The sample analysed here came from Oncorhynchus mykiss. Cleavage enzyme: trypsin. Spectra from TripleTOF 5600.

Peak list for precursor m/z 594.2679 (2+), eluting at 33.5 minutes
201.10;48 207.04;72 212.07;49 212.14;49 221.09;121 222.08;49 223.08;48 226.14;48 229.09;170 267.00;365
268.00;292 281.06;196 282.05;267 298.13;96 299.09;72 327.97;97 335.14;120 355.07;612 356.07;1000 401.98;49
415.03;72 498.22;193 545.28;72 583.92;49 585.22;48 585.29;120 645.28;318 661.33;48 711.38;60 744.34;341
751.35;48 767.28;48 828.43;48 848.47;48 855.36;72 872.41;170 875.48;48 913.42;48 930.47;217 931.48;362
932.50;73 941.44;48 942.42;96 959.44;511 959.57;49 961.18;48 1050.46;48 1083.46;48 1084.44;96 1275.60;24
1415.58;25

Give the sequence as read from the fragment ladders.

At charge 2+, a precursor m/z of 594.2679 gives a neutral mass of 1186.521 Da.

y series, C-terminal residue first, counted from water plus a proton (19.018):
y2 335.14: +316.12 = perhaps C(+57.02) + R (order unknown)
y3 498.22: +163.08 = Y
y4 645.28: +147.06 = F
y5 744.34: +99.06 = V
y6 872.41: +128.07 = Q
y7 959.44: +87.03 = S
Between the last y ion and the whole peptide (MH+): 228.09 = perhaps M + P, or N + N (order unknown)

What the steps support is [gap 228.09]SQVFY[gap 316.12]; they leave the rest open.

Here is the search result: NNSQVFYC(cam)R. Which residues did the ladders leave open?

NN accounts for the 228.09 gap (calc. 228.086).
C(cam)R accounts for the 316.12 gap (calc. 316.132).
The whole peptide comes to 1186.519 Da, against 1186.521 measured.

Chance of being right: 99%
Peak labels:
335.14,y2
498.22,y3
645.28,y4
744.34,y5
872.41,y6
959.44,y7
229.09,b2
941.44,y7-H2O
942.42,y7-NH3
212.07,b2-NH3
201.10,a2